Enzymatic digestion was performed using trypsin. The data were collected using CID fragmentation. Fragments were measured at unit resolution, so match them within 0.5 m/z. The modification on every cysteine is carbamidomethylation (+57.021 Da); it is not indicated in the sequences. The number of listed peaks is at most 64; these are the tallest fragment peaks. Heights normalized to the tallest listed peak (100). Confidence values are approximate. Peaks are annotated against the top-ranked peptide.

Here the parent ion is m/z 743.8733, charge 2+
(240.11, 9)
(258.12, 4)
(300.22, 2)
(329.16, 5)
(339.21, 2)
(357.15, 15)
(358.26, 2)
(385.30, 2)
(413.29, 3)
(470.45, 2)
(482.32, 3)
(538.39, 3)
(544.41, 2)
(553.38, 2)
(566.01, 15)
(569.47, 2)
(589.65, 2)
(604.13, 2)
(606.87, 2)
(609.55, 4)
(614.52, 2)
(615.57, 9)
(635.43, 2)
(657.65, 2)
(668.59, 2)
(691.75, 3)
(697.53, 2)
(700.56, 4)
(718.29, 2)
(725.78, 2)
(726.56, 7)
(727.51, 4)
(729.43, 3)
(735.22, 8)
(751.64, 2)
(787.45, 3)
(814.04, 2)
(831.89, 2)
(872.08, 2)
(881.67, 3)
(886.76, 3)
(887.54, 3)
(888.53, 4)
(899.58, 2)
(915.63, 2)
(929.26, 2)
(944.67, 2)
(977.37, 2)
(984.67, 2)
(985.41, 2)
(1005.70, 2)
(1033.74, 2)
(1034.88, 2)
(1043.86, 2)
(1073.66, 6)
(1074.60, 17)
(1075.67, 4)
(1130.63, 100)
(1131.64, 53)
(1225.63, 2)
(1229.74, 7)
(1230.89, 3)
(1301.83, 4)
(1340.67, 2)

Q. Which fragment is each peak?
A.
482.32 → y4
700.56 → y6 +FA
1033.74 → y8 +FW
1130.63 → y9 +P
566.01 → y9^2
1229.74 → y10 +V
615.57 → y10^2
258.12 → b3 +GSI
357.15 → b4 +V
787.45 → b7 +PFW
1005.70 → b9 +FA
240.11 → b3-18
329.16 → a4
735.22 → precursor-18^2
358.26 → b4 M+1
1131.64 → y9 M+1
1230.89 → y10 M+1

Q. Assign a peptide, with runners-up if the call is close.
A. GSIVPFWFAGYDK
Assignment confidence: 0.99
Could also be: none close